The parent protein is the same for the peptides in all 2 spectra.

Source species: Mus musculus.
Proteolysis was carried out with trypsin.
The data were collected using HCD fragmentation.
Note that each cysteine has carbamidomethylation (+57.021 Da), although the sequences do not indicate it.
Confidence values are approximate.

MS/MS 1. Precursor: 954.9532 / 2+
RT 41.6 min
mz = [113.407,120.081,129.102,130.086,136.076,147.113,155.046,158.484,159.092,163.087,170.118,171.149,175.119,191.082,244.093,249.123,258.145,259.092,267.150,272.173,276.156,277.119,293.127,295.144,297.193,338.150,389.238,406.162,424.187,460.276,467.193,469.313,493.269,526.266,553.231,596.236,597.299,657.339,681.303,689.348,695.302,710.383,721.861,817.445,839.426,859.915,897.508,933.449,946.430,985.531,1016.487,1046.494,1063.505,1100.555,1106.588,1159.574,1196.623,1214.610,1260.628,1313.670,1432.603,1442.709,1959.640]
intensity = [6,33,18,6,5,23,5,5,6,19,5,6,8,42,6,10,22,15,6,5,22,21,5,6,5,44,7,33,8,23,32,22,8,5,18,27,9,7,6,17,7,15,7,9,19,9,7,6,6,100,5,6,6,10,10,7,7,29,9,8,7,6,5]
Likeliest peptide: [Carbamyl]-FFEEVNDPAKNDALEK 90%
Explained peaks:
immonium F: 120.081
y1-H2O: 129.102
y1-NH3: 130.086
y1: 147.113
a1: 163.087
b1: 191.082
internal FE-CO: 249.123
y2-H2O: 258.145
internal EE: 259.092
y2: 276.156
internal FE: 277.119
internal PAK: 297.193
b2: 338.150
y3: 389.238
internal FEE: 406.162
y4: 460.276
b3: 467.193
y9++: 493.269
internal PAKND: 526.266
b4: 596.236
internal PAKNDA: 597.299
y12++: 657.339
y6: 689.348
b5: 695.302
y13++: 721.861
y7: 817.445
y15++: 859.915
y9: 985.531
y10: 1100.555
y11: 1214.610
y12: 1313.670
b12-NH3: 1432.603
y13: 1442.709

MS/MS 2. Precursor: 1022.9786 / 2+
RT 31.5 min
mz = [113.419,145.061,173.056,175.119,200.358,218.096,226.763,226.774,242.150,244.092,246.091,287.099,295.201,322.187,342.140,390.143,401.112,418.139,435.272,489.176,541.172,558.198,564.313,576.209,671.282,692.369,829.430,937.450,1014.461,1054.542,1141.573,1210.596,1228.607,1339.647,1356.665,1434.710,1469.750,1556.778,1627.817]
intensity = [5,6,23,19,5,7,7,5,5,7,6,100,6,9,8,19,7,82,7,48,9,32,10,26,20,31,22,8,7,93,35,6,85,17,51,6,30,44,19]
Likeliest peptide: [Carbamyl]-ENMASLQSSPQHQELFR 90%
Explained peaks:
a1: 145.061
b1: 173.056
y1: 175.119
internal NM-CO: 218.096
internal LQ: 242.150
internal NM: 246.091
b2: 287.099
y2: 322.187
a3: 390.143
b3-NH3: 401.112
b3: 418.139
y3: 435.272
b4: 489.176
b5-H2O: 558.198
y4: 564.313
b5: 576.209
b6-H2O: 671.282
y5: 692.369
y6: 829.430
parent-NH3++: 1014.461
y8: 1054.542
y9: 1141.573
y10-H2O: 1210.596
y10: 1228.607
y11-NH3: 1339.647
y11: 1356.665
y12: 1469.750
y13: 1556.778
y14: 1627.817

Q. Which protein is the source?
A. Very long-chain specific acyl-CoA dehydrogenase, mitochondrial (Acadvl, P50544).

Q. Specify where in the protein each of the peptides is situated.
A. FFEEVNDPAKNDALEK (113-128), ENMASLQSSPQHQELFR (617-633).

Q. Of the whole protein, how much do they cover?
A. Out of 656 residues, 33; that is 5%.